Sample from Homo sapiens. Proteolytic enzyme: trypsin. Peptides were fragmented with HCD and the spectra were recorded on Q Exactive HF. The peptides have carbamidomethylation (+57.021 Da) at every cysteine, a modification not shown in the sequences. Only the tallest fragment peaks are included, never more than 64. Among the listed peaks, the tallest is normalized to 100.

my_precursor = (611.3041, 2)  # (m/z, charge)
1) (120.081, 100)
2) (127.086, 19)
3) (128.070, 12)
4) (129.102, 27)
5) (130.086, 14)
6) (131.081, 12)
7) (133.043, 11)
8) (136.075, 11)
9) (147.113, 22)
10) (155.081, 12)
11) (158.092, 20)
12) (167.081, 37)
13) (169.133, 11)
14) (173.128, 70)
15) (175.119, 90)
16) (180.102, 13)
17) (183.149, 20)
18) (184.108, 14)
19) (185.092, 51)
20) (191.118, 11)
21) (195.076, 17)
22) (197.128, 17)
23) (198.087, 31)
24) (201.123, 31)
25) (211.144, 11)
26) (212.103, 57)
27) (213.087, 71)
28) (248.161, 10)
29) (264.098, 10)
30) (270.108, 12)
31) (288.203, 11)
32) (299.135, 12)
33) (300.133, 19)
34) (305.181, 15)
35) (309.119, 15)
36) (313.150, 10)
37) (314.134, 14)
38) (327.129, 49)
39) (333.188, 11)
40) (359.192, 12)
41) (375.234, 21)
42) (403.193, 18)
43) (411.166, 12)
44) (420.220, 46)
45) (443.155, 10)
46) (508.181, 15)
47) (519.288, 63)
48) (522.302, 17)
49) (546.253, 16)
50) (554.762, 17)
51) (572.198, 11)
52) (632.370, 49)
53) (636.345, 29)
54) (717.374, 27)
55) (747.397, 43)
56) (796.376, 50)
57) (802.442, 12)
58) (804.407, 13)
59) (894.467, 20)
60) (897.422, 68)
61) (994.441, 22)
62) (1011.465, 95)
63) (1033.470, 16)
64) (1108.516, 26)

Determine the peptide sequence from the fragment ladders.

The precursor at m/z 611.3041, charge 2+, has a neutral mass of 1220.594 Da.

y series, read from the C-terminus, starting from water plus a proton (19.018):
y1 175.119: +156.101 = R
y2 288.203: +113.084 = L/I
y3 375.234: +87.031 = S
y4 522.302: +147.068 = F
y5 636.345: +114.043 = N
y6 796.376: +160.031 = C(+57.02)
y7 897.422: +101.046 = T
y8 1011.465: +114.043 = N
y9 1108.516: +97.051 = P
End of the y ladder to MH+: 113.08 = L/I

The match is LPNTCNFSIR (calculated mass 1220.597 Da). Note that the steps do not separate L from I.

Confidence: very high
Labelled peaks: 120.081 [imm F]; 133.043 [imm C(cam)]; 158.092 [y1-NH3]; 175.119 [y1]; 183.149 [a2]; 211.144 [b2]; 288.203 [y2]; 313.150 [internal PNT]; 375.234 [y3]; 522.302 [y4]; 546.253 [y9-NH3^2+]; 554.762 [y9^2+]; 636.345 [y5]; 796.376 [y6]; 897.422 [y7]; 994.441 [y8-NH3]; 1011.465 [y8]; 1108.516 [y9]